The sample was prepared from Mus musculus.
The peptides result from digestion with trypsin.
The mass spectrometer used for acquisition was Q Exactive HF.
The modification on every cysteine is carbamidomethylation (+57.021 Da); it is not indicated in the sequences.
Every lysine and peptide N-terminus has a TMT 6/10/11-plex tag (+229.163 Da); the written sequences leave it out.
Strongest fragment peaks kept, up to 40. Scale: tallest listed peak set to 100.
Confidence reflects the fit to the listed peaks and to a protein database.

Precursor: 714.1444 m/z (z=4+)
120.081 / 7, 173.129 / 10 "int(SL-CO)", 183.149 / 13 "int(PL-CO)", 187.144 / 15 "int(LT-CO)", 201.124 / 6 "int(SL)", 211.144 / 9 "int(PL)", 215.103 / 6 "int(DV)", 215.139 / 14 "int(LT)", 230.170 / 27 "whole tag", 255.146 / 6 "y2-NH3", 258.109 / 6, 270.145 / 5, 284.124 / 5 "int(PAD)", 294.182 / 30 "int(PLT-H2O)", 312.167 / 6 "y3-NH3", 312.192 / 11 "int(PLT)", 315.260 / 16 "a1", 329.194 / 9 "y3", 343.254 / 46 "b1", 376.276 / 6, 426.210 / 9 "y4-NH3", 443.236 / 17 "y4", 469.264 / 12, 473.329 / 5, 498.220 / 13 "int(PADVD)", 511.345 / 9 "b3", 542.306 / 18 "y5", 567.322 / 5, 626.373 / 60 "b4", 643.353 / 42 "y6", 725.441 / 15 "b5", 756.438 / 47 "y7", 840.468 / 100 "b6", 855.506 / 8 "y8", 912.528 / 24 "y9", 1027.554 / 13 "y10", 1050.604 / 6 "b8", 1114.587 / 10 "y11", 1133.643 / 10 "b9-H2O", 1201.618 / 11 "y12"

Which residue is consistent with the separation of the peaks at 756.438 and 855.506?
The gap is 99.068, which matches valine (V), residue mass 99.068.

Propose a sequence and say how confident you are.
IPADVDPLTITSSLSSDGVLTVNGPR, probability 0.99

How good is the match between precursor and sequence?
Error +5.3 ppm vs. calculated m/z 714.1406.